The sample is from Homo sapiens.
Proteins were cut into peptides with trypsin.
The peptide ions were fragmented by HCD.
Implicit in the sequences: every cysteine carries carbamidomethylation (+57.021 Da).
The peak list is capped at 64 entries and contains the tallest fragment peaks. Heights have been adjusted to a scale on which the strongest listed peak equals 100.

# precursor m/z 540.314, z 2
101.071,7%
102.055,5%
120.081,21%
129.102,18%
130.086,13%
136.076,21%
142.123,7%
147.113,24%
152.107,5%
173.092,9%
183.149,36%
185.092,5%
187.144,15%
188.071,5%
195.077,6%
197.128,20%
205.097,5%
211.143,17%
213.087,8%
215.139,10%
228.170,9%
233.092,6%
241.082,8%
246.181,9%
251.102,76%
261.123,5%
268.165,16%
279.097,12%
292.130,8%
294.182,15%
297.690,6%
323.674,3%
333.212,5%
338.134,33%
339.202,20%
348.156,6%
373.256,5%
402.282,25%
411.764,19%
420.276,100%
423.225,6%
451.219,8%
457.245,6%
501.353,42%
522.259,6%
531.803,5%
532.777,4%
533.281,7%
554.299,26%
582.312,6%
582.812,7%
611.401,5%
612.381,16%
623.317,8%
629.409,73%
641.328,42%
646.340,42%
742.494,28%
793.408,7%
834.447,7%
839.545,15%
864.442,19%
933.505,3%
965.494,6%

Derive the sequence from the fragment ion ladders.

Charge 2+ and m/z 540.314 put the neutral mass of the precursor at 1078.613 Da.

y ladder as read from the C-terminus, with water plus a proton (19.018) as the base:
y1 147.113: +128.095 = K
y2 246.181: +99.068 = V
y3 402.282: +156.101 = R
y4 501.353: +99.071 = V
y5 629.409: +128.056 = Q
y6 742.494: +113.085 = L/I
y7 839.545: +97.051 = P
Spacing between the final y ion and MH+: 240.08 = an open gap

For the b series, read from the N-terminus and start from a proton (1.007):
b? 241.082: +240.075 = an open gap
b? 338.134: +97.052 = P
b? 451.219: +113.085 = L/I
b? 834.447: +383.228 = an open gap
From the last b ion to the whole peptide (MH+, less water): 227.16 = perhaps K + V (order unknown)

Combined: [gap 240.075]PLQVRVK. These steps give only the mass of each gap. Read L as L or I.

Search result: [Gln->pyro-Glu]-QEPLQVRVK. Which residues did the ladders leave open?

[Gln->pyro-Glu]-QE weighs 240.075, for the gap of 240.075.
Peptide mass: 1078.613 Da (calculated).

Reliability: near certain, 99%
Labelled peaks:
- Imm-Q, 101.071
- Imm-E, 102.055
- y1-H2O, 129.102
- y1-NH3, 130.086
- y1, 147.113
- internal-PL-CO, 183.149
- internal-PL, 211.143
- a2, 213.087
- y2-H2O, 228.170
- b2, 241.082
- y2, 246.181
- b3, 338.134
- internal-PLQ, 339.202
- y3, 402.282
- y7-NH3++, 411.764
- y7++, 420.276
- a4, 423.225
- b4, 451.219
- y4, 501.353
- p-NH3++, 531.803
- y5-NH3, 612.381
- y5, 629.409
- y6, 742.494
- b7, 834.447
- y7, 839.545